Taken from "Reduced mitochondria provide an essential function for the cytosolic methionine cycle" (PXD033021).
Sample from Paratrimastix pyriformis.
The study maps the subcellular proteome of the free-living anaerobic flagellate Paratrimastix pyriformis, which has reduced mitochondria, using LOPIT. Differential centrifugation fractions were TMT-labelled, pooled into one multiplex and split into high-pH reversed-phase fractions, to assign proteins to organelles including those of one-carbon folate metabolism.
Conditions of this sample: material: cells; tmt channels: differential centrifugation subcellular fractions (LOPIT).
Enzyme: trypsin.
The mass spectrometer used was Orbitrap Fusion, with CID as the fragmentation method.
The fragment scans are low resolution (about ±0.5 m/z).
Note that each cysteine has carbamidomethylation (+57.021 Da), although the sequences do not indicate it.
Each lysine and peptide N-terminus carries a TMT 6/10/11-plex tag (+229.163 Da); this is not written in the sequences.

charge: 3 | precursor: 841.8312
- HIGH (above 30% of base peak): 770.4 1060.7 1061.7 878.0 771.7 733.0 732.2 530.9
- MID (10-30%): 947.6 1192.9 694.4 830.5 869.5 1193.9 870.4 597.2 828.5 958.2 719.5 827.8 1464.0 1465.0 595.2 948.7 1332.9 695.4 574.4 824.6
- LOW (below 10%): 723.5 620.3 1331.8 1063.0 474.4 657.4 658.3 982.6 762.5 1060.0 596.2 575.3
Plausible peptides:
* AFTAVLDIPSSPLLVPALGGLSR	0.90
Modifications: only the fixed ones
Formula: C114[13C]4H196N27[15N]O32
Monoisotopic mass: 2522.4675 Da
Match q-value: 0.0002
Taxon: Paratrimastix pyriformis
Neutral mass: 2522.472 Da
Order taken from the database: A1-A4, L6-D7, P9-S11, P12-L13, P16-R23
Ions assigned: b(7)++ at 474.4, b(8)++ at 530.9, y(12)++ at 597.2, b(4) at 620.3, b(11)-H2O++ at 657.4, b(5) at 719.5, y(15)-H2O++ at 723.5, y(15)++ at 732.2, b(13)-H2O++ at 762.5, y(8) at 770.4, y(9) at 869.5, b(15)++ at 878.0, b(7) at 947.6, b(7) M+1 at 948.7, y(10) at 982.6, b(8) at 1060.7, y(12) at 1192.9, y(12) M+1 at 1193.9, b(11) at 1331.8, y(15) at 1464.0, y(15) M+1 at 1465.0